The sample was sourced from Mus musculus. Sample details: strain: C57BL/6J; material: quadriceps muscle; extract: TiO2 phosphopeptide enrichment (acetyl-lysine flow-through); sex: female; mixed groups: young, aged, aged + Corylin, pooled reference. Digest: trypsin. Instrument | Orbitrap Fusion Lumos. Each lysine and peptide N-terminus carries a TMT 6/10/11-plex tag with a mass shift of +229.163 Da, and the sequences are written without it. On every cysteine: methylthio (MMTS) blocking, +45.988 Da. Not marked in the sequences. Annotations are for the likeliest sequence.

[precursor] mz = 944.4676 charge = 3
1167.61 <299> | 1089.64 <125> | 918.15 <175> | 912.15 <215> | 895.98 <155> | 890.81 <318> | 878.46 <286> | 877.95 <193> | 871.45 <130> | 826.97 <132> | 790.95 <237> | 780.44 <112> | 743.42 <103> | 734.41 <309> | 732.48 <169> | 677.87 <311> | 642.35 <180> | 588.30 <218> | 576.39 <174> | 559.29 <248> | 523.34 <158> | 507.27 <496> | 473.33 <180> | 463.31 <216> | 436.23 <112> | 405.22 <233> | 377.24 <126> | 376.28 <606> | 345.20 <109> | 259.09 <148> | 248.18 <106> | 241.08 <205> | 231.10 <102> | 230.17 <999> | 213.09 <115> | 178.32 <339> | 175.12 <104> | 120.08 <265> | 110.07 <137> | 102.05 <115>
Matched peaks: 376.28 (y1), 463.31 (y2), 576.39 (y3), 732.48 (y5), 1089.64 (y8), 345.20 (b1), 559.29 (b3), 871.45 (b6-H3PO4), 436.23 (b6-H3PO4^2), 102.05 (imm. E), 120.08 (imm. F), 230.17 (intact tag)
Plausible peptides:
1. DVDSRS[Phospho]PGM[Oxidation]PLFDVEEGVLSK: 0.75
2. DVDS[Phospho]RSPGM[Oxidation]PLFDVEEGVLSK: 0.15
These differ only in where the modification sits.
Protein match: Cardiomyopathy-associated protein 5 (Cmya5, Q70KF4)
Protein's organism: Mus musculus